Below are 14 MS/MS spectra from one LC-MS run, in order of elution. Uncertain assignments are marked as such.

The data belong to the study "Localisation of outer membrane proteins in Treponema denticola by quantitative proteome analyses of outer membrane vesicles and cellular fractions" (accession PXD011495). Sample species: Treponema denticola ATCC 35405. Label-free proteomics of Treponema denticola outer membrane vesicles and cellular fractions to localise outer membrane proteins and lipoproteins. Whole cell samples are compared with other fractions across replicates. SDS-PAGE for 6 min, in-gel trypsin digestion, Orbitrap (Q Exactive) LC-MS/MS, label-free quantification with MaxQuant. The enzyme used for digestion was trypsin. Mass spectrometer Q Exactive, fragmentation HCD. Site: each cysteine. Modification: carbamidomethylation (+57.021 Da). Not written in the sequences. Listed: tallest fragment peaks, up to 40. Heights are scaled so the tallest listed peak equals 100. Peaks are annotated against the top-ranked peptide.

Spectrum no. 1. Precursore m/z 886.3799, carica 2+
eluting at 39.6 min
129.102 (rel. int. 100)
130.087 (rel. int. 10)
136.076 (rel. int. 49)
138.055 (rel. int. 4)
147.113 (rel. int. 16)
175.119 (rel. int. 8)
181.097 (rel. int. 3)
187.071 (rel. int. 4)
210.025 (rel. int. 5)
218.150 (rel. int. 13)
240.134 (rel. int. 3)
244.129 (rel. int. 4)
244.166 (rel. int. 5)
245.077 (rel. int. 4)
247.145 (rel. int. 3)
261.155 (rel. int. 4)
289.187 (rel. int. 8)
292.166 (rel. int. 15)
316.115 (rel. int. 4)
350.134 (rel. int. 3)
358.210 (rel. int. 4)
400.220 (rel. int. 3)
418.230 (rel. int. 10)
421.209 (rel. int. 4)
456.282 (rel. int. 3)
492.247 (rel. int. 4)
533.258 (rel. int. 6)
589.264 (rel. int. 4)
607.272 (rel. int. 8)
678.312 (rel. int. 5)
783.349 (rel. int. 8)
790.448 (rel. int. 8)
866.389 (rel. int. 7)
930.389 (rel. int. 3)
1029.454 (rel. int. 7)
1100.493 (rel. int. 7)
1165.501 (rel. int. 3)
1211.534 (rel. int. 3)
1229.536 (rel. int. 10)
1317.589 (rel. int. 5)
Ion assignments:
* 129.102 = y1-18
* 130.087 = y1-17
* 136.076 = imm. Y
* 147.113 = y1
* 187.071 = b2
* 218.150 = y2
* 289.187 = y3
* 316.115 = int(DEA)
* 350.134 = b3
* 400.220 = y4-18
* 418.230 = y4
* 421.209 = int(YKE)
* 492.247 = int(YKEA)
* 533.258 = y5
* 589.264 = b5-18
* 607.272 = b5
* 678.312 = b6
* 783.349 = y7
* 866.389 = y8-64
* 930.389 = y8
* 1029.454 = y9-64
* 1100.493 = y10-64
* 1229.536 = y11-64
Best match: ADYKEAYM[Oxidation]SYDEAAK isolated at M+1
Chance of being right: 99%
Modified residues: oxidation on M8 | Matched intensity: 77% | Taxon: Treponema denticola | Precursor neutral mass: 1770.745 Da (M+1 peak) | Residues whose order the peaks leave open: A1-D2, K4-E5, S9-Y10

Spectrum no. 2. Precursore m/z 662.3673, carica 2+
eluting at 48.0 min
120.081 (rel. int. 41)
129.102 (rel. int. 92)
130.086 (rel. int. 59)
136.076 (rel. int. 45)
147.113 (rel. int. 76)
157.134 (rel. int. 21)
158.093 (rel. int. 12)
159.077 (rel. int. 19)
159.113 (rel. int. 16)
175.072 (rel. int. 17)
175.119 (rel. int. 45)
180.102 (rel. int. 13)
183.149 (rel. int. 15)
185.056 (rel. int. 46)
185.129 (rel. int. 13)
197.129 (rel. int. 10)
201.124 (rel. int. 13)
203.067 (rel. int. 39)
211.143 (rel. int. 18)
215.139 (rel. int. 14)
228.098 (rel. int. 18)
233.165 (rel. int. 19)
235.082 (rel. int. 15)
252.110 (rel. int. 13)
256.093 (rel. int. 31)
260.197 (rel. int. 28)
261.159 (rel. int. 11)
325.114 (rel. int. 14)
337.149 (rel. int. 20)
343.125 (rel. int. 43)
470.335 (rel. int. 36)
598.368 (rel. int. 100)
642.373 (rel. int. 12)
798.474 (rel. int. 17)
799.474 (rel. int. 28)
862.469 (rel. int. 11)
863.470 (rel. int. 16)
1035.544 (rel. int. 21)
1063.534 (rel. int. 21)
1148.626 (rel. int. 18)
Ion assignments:
* 129.102 = y1-18
* 130.086 = y1-17
* 136.076 = imm. Y
* 147.113 = y1
* 260.197 = y2
* 642.373 = b5
* 862.469 = b7
* 863.470 = b7 isotope
* 1035.544 = a10
* 1063.534 = b10
* 1148.626 = y11-18
Best match: RVLLCYGGGSIK isolated at M+1
Chance of being right: 80%
Precursor neutral mass: 1322.720 Da (M+1 peak)

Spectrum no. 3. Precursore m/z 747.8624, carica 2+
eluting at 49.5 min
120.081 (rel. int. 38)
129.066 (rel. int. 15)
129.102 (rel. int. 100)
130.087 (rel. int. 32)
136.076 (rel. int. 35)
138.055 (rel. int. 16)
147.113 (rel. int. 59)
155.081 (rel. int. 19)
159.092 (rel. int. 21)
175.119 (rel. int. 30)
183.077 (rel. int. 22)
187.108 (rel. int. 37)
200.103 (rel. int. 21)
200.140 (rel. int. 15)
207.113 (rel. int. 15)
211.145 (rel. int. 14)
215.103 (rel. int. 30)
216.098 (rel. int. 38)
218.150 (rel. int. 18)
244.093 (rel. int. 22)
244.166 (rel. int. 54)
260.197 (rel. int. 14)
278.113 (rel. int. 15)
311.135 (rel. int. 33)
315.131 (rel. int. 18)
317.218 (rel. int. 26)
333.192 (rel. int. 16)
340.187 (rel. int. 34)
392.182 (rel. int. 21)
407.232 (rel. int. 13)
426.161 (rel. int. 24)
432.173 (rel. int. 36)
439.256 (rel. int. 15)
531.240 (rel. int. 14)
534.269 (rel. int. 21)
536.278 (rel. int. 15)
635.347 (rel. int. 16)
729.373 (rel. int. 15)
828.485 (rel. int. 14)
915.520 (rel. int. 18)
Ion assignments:
* 129.102 = y1-18
* 130.087 = y1-17
* 147.113 = y1
* 183.077 = b2-18
* 260.197 = y2
* 311.135 = b3-18
* 315.131 = int(AQD)
* 407.232 = y3
* 426.161 = b4-18
* 536.278 = y4
* 635.347 = y5
* 828.485 = y8-64
* 915.520 = y9-64
Best match: EAQDASSGIVEM[Oxidation]IK isolated at M+1
Chance of being right: 90%
Modified residues: oxidation on M12 | Matched intensity: 37% | Taxon: Treponema denticola | Precursor neutral mass: 1493.710 Da (M+1 peak) | Residues whose order the peaks leave open: E1-I9

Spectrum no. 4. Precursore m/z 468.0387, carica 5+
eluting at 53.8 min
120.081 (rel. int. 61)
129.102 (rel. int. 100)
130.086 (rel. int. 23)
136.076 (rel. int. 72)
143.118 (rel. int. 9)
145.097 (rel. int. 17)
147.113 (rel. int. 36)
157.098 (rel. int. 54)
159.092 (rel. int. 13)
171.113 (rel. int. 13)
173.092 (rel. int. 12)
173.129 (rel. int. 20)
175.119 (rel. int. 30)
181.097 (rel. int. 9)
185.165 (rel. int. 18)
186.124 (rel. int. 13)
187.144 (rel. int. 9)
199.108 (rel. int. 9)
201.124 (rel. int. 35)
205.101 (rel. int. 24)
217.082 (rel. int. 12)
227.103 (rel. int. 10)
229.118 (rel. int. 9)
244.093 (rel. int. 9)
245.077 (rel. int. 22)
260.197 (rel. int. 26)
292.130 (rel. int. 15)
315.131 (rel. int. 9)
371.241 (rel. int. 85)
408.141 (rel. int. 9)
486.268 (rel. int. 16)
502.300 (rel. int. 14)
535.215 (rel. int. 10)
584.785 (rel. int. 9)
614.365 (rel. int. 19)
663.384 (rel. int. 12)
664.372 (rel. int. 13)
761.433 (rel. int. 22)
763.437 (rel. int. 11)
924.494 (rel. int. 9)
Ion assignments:
* 120.081 = imm. F
* 129.102 = y1-18
* 130.086 = y1-17
* 136.076 = imm. Y
* 147.113 = y1
* 260.197 = y2
* 292.130 = b2
* 315.131 = int(NEA)
* 535.215 = b4
Best match: YQNEAVIDIGKHDSDFKDLK isolated at M+1
Chance of being right: 60%
Precursor neutral mass: 2335.157 Da (M+1 peak)

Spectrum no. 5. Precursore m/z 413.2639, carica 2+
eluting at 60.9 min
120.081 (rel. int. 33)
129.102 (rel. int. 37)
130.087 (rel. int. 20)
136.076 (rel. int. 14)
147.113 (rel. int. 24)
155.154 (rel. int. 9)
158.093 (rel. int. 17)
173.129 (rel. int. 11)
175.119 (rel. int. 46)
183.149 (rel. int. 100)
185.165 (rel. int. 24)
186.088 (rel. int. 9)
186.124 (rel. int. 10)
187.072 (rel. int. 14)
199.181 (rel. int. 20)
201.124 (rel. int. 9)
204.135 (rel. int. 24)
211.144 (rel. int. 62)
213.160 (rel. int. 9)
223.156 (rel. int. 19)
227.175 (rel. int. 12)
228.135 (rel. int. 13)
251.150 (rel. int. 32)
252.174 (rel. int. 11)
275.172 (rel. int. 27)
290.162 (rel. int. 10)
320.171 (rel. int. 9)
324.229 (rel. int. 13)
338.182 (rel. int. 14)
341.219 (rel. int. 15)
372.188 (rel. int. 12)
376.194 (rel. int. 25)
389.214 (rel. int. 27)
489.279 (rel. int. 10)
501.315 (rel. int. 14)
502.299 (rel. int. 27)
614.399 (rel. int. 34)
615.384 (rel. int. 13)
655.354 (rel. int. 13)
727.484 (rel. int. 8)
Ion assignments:
* 129.102 = y1-18
* 130.087 = y1-17
* 147.113 = y1
* 158.093 = int(NA-28)
* 183.149 = a2
* 186.088 = int(NA)
* 186.124 = y2-18
* 199.181 = int(II-28)
* 204.135 = y2
* 211.144 = b2
* 227.175 = int(II)
* 228.135 = int(IN)
* 275.172 = y3
* 324.229 = b3
* 341.219 = int(IIN)
* 372.188 = y4-17
* 389.214 = y4
* 502.299 = y5
* 615.384 = y6
Best match: [Delta:H(2)C(2)]-LAIINAGK
Chance of being right: 90%
Modified residues: an acetaldehyde adduct on the N-terminus | Error: +1.5 ppm | Matched intensity: 57% | Taxon: Treponema denticola | Precursor neutral mass: 824.513 Da | Residues whose order the peaks leave open: L1-A2

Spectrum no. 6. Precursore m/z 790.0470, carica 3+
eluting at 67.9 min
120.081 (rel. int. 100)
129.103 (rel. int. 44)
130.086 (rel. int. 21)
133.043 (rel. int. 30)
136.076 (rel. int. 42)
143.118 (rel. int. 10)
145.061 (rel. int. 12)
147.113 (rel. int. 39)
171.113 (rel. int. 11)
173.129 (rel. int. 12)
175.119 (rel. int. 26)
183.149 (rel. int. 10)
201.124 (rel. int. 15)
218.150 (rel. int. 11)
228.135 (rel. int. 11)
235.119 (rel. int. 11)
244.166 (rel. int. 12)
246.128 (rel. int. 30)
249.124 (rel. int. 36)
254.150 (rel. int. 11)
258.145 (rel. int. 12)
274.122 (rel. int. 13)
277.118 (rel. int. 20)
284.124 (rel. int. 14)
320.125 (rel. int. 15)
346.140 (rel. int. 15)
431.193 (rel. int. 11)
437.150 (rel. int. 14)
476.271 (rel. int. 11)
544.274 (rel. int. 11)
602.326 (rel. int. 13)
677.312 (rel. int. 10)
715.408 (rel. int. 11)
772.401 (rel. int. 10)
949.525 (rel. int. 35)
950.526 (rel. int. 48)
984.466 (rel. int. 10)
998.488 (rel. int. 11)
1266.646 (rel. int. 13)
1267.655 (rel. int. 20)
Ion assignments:
* 120.081 = imm. F
* 133.043 = imm. C(cam)
* 136.076 = imm. Y
* 175.119 = y1
* 249.124 = a2
* 258.145 = int(GSI)
* 277.118 = b2
* 437.150 = b3
* 602.326 = y5
* 715.408 = y6
* 949.525 = y8
* 950.526 = y8 isotope
* 1266.646 = y11
* 1267.655 = y11 isotope
Best match: FECIEYGSISTEPHLLQGER isolated at M+3
Chance of being right: 90%
Modified residues: only the fixed ones | Matched intensity: 52% | Taxon: Treponema denticola | Precursor neutral mass: 2367.119 Da (M+3 peak) | Residues whose order the peaks leave open: F1-E2, I4-I9, S10-E12, P13-H14, L16-E19

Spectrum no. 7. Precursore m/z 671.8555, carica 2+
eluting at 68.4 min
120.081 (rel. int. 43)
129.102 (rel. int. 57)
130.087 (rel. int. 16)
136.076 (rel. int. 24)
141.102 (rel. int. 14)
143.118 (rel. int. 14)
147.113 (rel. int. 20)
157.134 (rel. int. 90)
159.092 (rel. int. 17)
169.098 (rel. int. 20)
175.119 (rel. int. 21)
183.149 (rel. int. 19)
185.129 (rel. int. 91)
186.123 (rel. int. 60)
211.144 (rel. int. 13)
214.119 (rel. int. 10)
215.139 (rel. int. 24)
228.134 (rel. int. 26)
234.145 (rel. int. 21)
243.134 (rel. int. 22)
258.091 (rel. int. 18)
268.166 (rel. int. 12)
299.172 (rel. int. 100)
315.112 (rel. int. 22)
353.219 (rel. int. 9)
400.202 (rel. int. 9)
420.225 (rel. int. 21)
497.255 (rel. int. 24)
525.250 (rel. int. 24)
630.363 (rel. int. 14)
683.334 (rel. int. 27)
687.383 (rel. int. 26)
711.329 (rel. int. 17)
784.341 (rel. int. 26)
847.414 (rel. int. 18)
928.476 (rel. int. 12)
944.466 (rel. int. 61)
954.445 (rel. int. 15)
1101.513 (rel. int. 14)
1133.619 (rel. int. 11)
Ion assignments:
* 129.102 = y1-18
* 130.087 = y1-17
* 147.113 = y1
* 157.134 = a2
* 159.092 = imm. W
* 183.149 = int(PL-28)
* 185.129 = b2
* 186.123 = int(NV-28)
* 211.144 = int(PL)
* 214.119 = int(NV)
* 228.134 = int(LN)
* 234.145 = y2
* 258.091 = int(PC)
* 268.166 = int(GPL)
* 299.172 = b3
* 315.112 = int(PCG)
* 420.225 = y3
* 525.250 = int(PCGPL)
* 630.363 = y5
* 687.383 = y6
* 711.329 = int(PCGPLW)
* 847.414 = y7
* 944.466 = y8
Best match: ALNVPCGPLWSK isolated at M+1
Chance of being right: 99%
Modified residues: only the fixed ones | Matched intensity: 70% | Taxon: Treponema denticola | Precursor neutral mass: 1341.696 Da (M+1 peak) | Residues whose order the peaks leave open: A1-L2, P8-L9

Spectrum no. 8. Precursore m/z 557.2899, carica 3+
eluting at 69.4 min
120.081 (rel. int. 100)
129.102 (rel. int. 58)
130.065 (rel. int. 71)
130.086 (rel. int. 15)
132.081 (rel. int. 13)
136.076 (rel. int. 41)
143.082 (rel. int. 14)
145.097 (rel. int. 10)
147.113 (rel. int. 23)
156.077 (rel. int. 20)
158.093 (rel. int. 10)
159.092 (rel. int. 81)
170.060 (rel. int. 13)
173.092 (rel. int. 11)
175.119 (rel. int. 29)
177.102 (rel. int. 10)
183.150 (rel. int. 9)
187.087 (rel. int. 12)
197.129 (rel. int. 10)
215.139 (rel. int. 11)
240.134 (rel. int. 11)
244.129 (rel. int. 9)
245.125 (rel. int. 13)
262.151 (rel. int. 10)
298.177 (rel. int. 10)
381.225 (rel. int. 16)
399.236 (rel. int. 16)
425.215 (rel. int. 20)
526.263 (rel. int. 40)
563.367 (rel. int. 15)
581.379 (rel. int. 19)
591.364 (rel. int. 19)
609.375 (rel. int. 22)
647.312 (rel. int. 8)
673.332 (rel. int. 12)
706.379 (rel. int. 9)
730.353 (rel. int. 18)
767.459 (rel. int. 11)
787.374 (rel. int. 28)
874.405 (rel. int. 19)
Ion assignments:
* 120.081 = imm. F
* 136.076 = imm. Y
* 158.093 = y1-17
* 159.092 = imm. W
* 175.119 = y1
* 215.139 = a2
* 240.134 = b4-17^2+
* 245.125 = y2-17
* 262.151 = y2
* 381.225 = b3-18
* 399.236 = b3
* 425.215 = y3
* 526.263 = y4
* 581.379 = a5
* 591.364 = b5-18
* 609.375 = b5
* 673.332 = y5
* 730.353 = y6
* 787.374 = y7
* 874.405 = y8
Best match: ELRPLWSGGFTYSR isolated at M+1
Chance of being right: 99%
Modified residues: none | Matched intensity: 60% | Taxon: Treponema denticola | Precursor neutral mass: 1668.848 Da (M+1 peak) | Residues whose order the peaks leave open: E1-R3, P4-L5

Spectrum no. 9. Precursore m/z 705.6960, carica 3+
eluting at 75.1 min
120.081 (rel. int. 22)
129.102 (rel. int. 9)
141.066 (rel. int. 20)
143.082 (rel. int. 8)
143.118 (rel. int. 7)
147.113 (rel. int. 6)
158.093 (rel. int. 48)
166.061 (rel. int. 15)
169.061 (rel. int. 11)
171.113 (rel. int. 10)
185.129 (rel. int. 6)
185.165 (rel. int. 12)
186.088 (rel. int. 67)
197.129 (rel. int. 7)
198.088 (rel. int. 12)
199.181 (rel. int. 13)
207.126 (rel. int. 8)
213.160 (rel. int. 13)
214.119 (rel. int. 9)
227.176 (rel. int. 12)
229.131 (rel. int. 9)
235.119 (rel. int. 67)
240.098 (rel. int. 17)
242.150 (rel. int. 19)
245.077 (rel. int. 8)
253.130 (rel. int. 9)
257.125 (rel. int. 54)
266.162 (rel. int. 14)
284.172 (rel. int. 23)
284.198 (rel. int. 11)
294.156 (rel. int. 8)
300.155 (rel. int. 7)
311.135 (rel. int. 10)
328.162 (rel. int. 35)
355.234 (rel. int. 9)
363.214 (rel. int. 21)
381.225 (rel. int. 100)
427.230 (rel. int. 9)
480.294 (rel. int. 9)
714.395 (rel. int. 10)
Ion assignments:
* 120.081 = imm. F
* 129.102 = y1-18
* 143.082 = int(AA)
* 143.118 = int(AV-28)
* 147.113 = y1
* 158.093 = a2
* 169.061 = b2-17
* 171.113 = int(AV)
* 185.129 = int(LA)
* 185.165 = int(VI-28)
* 186.088 = b2
* 197.129 = int(VP)
* 199.181 = int(IL-28)
* 207.126 = int(PH-28)
* 213.160 = int(VI)
* 214.119 = int(AAA)
* 227.176 = int(IL)
* 229.131 = a3
* 235.119 = int(PH)
* 240.098 = b3-17
* 242.150 = int(AAV)
* 245.077 = int(DE)
* 257.125 = b3
* 266.162 = y2-18
* 284.172 = y2
* 284.198 = int(AVI)
* 300.155 = int(LAD)
* 311.135 = b4-17
* 328.162 = b4
* 355.234 = int(AAVI)
* 363.214 = y3-18
* 381.225 = y3
* 427.230 = b5
* 480.294 = y4
* 714.395 = y6
Best match: NAAAVILADENGNFSFVPHK isolated at M+1
Chance of being right: 90%
Modified residues: none | Matched intensity: 92% | Taxon: Treponema denticola | Precursor neutral mass: 2114.066 Da (M+1 peak) | Residues whose order the peaks leave open: N1-A2, I6-F14, S15-F16

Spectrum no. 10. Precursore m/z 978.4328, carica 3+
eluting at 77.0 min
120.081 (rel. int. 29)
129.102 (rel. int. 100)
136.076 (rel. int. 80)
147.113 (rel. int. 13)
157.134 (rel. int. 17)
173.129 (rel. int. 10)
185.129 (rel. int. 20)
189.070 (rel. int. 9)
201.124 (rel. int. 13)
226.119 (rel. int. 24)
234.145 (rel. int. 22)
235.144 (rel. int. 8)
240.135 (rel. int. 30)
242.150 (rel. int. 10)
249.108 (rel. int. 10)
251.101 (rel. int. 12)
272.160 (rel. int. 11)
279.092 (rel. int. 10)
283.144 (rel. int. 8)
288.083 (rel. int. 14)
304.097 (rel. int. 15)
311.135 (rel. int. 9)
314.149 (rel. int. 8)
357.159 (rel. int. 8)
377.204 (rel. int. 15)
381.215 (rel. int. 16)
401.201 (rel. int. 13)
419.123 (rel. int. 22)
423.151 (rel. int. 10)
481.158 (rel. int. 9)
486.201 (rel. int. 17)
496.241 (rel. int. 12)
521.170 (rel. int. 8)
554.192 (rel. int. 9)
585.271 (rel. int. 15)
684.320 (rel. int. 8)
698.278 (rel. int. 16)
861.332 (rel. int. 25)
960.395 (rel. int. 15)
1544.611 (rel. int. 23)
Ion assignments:
* 120.081 = imm. F
* 129.102 = y1-18
* 136.076 = imm. Y
* 147.113 = y1
* 189.070 = b2
* 234.145 = y2
* 272.160 = int(SIA)
* 288.083 = int(GDD)
* 304.097 = b3
* 357.159 = int(PQM)
* 381.215 = y3
* 401.201 = int(SIAE)
* 419.123 = b4
* 481.158 = int(YSDD)
* 486.201 = int(PQME)
* 496.241 = y4
* 585.271 = int(PQMEV)
Best match: MGDDYFMSIAEKPQMEVVYSDDFSK isolated at M+1
Chance of being right: 90%
Modified residues: none | Matched intensity: 56% | Taxon: Treponema denticola | Precursor neutral mass: 2932.277 Da (M+1 peak) | Residues whose order the peaks leave open: M1-G2, Y5-D21

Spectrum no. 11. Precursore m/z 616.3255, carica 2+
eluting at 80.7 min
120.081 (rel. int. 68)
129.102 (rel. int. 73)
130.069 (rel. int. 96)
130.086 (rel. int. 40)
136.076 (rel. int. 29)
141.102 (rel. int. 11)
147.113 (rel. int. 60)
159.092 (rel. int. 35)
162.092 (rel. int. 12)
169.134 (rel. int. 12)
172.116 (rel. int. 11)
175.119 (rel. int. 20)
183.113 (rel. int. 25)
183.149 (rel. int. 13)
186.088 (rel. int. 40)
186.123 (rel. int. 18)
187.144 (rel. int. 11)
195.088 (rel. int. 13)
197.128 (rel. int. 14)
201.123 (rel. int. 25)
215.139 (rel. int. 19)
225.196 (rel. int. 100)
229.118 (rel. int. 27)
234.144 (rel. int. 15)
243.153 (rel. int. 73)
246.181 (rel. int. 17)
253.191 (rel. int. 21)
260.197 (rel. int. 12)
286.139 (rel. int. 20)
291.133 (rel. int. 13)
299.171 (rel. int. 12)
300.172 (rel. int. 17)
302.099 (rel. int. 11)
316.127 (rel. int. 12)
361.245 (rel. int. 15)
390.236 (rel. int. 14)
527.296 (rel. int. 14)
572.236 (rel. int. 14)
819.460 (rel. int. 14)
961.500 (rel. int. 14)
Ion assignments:
* 129.102 = y1-18
* 130.086 = y1-17
* 147.113 = y1
* 159.092 = imm. W
* 243.153 = a2
* 260.197 = y2
* 300.172 = a3
* 302.099 = int(GDE)
* 361.245 = y3
* 572.236 = b5
* 961.500 = y8
Best match: [Delta:H(2)C(2)]-LMGDEWLTIK
Chance of being right: 90%
Modified residues: an acetaldehyde adduct on the N-terminus | Error: +3.7 ppm | Matched intensity: 34% | Taxon: Treponema denticola | Precursor neutral mass: 1230.636 Da | Residues whose order the peaks leave open: L1-M2, G3-E5, W6-L7

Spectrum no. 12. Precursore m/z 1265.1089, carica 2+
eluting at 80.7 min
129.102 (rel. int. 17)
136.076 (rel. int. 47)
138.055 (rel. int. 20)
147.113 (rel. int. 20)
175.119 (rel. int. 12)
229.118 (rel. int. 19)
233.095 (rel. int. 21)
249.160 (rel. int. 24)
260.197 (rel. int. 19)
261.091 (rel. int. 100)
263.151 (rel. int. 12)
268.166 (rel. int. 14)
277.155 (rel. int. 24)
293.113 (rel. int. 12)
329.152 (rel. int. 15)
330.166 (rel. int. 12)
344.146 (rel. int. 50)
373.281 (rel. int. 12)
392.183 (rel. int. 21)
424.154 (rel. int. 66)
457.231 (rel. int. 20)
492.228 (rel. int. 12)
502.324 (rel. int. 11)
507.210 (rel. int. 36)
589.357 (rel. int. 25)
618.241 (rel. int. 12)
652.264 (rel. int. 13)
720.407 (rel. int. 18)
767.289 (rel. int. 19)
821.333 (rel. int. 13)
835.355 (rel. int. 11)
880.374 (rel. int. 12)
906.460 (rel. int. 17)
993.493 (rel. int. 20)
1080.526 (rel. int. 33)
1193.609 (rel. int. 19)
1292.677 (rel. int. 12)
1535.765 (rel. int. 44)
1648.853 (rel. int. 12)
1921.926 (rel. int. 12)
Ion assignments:
* 129.102 = y1-18
* 136.076 = imm. Y
* 147.113 = y1
* 229.118 = int(LD)
* 233.095 = a2
* 249.160 = int(YL-28)
* 260.197 = y2
* 261.091 = b2
* 277.155 = int(YL)
* 293.113 = int(EY)
* 330.166 = int(SEI)
* 344.146 = int(LDD)
* 373.281 = y3
* 392.183 = int(YLD)
* 424.154 = b3
* 457.231 = int(LDDL)
* 502.324 = y4
* 507.210 = int(YLDD)
* 589.357 = y5
* 652.264 = b5
* 767.289 = b6
* 880.374 = b7
* 906.460 = y8
* 993.493 = y9
* 1080.526 = y10
* 1193.609 = y11
* 1292.677 = y12
* 1535.765 = y15
* 1648.853 = y16
Best match: MEYLDDLIGGEVLSSGEMSEIIK isolated at M+1
Chance of being right: 99%
Modified residues: none | Matched intensity: 83% | Taxon: Treponema denticola | Precursor neutral mass: 2528.203 Da (M+1 peak) | Residues whose order the peaks leave open: M1-E2, L4-D5, G9-E11, G16-M18

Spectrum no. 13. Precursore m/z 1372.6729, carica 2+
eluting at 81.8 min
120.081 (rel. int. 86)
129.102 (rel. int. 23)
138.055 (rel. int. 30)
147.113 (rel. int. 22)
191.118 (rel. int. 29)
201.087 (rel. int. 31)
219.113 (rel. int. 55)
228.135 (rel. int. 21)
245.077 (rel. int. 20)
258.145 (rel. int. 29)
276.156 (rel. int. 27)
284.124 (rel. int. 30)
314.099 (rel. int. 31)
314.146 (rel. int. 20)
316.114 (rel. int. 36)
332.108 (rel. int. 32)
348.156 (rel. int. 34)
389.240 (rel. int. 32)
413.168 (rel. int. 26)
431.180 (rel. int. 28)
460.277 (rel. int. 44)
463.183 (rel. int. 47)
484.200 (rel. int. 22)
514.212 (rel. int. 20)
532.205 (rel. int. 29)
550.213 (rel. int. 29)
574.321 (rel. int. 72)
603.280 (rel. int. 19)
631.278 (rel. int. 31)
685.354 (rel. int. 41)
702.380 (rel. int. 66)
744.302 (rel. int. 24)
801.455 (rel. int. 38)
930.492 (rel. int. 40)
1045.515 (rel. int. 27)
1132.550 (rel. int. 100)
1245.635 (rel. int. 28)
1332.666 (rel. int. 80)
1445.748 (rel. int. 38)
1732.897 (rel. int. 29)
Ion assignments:
* 120.081 = imm. F
* 129.102 = y1-18
* 147.113 = y1
* 191.118 = a2
* 201.087 = int(AE)
* 219.113 = b2
* 228.135 = int(VQ)
* 245.077 = int(ED)
* 258.145 = y2-18
* 276.156 = y2
* 314.099 = int(EDS-18)
* 314.146 = int(QNA)
* 316.114 = int(AED)
* 332.108 = int(EDS)
* 348.156 = b3
* 389.240 = y3
* 431.180 = int(EDSV)
* 460.277 = y4
* 463.183 = b4
* 532.205 = b5-18
* 550.213 = b5
* 574.321 = y5
* 631.278 = b6-18
* 685.354 = y6-17
* 702.380 = y6
* 801.455 = y7
* 930.492 = y8
* 1045.515 = y9
* 1132.550 = y10
* 1245.635 = y11
* 1332.666 = y12
* 1445.748 = y13
* 1732.897 = y16
Best match: FAEDSVQSFSSLLSISDEVQNALEK isolated at M+1
Chance of being right: 99%
Modified residues: none | Matched intensity: 88% | Taxon: Treponema denticola | Precursor neutral mass: 2743.331 Da (M+1 peak) | Residues whose order the peaks leave open: F1-A2, V6-F9, S10-L12

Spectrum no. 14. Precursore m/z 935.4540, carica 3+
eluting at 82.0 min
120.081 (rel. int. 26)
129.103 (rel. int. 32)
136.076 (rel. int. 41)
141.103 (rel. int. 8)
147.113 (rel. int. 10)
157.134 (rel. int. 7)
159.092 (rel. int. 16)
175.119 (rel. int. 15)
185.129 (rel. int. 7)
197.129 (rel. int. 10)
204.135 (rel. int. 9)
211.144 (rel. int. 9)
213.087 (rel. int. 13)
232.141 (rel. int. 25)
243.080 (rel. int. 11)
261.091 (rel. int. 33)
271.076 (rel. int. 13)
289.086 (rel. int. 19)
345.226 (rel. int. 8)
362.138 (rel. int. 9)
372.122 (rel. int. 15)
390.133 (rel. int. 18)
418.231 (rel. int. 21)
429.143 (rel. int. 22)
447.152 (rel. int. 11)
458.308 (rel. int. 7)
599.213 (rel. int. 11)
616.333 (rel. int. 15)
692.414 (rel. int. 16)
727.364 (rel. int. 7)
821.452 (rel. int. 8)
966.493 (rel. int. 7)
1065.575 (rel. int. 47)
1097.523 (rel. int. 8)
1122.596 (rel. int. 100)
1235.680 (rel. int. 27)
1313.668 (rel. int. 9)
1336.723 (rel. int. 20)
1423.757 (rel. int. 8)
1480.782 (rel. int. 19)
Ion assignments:
* 129.103 = y1-18
* 136.076 = imm. Y
* 147.113 = y1
* 159.092 = imm. W
* 204.135 = y2
* 1097.523 = y9
Best match: TKPNWYEALAAIADCYVEMEELGK isolated at M+3
Chance of being right: 45%
Precursor neutral mass: 2803.340 Da (M+3 peak)